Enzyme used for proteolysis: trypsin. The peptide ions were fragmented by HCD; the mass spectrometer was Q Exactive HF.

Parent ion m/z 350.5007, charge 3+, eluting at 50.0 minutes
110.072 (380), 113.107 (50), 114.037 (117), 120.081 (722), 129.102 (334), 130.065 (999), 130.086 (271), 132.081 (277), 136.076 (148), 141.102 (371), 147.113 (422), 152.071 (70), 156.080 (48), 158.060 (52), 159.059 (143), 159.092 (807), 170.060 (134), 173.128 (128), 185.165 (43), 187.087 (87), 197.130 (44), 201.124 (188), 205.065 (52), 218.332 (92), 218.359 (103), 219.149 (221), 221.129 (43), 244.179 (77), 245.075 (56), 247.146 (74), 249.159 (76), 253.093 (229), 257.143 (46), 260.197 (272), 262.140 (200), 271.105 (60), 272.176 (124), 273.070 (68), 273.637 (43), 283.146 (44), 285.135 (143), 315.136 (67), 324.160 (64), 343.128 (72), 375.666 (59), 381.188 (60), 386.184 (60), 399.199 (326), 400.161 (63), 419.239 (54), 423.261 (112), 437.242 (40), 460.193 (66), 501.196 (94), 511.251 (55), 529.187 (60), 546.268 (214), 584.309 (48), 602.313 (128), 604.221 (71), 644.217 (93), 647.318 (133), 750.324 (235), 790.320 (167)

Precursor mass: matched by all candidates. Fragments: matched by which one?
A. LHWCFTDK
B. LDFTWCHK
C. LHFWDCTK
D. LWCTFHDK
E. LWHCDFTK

LWCTFHDK, labeled D. Count of matched b and y ions: 2 for A, 1 for B, 2 for C, 9 for D and 3 for E.

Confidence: confident
Peaks accounted for:
immonium W 159.092
immonium F 120.081
y1 147.113
immonium H 110.072
y1-H2O 129.102
y3 399.199
y1-NH3 130.086
y6 750.324
internal HD 253.093
y4 546.268
y2 262.140
internal FH 285.135
y5 647.318
a2 272.176
y7-NH3++ 460.193
y5++ 324.160
internal FHD 400.161
internal TFH 386.184
y3-H2O 381.188
y6++ 375.666
internal CT 205.065
y4++ 273.637